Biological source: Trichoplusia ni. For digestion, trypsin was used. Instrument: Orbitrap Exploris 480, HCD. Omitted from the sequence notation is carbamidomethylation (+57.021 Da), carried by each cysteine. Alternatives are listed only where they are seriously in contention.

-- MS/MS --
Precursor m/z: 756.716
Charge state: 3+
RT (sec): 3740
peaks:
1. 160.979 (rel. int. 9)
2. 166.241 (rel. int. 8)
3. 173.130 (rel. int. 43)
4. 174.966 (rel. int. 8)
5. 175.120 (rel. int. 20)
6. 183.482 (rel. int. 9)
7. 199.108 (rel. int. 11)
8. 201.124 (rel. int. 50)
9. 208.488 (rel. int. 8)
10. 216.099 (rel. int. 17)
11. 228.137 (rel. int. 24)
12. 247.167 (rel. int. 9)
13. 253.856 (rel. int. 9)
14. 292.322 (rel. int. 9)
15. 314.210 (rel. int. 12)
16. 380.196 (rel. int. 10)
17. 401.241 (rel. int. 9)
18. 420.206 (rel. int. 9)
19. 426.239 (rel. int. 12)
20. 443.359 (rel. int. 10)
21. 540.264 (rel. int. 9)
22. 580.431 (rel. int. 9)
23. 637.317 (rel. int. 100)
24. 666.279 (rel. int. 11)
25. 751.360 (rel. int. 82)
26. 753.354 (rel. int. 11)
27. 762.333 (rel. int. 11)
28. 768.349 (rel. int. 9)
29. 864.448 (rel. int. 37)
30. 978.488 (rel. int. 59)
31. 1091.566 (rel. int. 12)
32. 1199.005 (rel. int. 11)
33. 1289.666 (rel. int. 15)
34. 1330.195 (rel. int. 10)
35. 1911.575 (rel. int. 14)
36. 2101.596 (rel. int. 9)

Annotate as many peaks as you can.
173.130 a(2) | 175.120 y(1) | 199.108 PT internal | 201.124 b(2) | 216.099 SQ internal | 228.137 LN internal | 314.210 b(3) | 401.241 b(4) | 426.239 PTLN internal | 540.264 y(4) | 637.317 y(5) | 751.360 y(6) | 864.448 b(8) | 978.488 y(8) | 1091.566 y(9) | 1289.666 y(11)

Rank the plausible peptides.
1) SLISQYTADPTLNINPFSMR: 0.99

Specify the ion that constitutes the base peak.
m/z 637.317 is identified as y(5), representing the last 5 residues (PFSMR), charge 1+.

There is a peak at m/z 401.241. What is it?
It is b(4) at m/z 401.241: the first 4 residues (SLIS), charge 1+.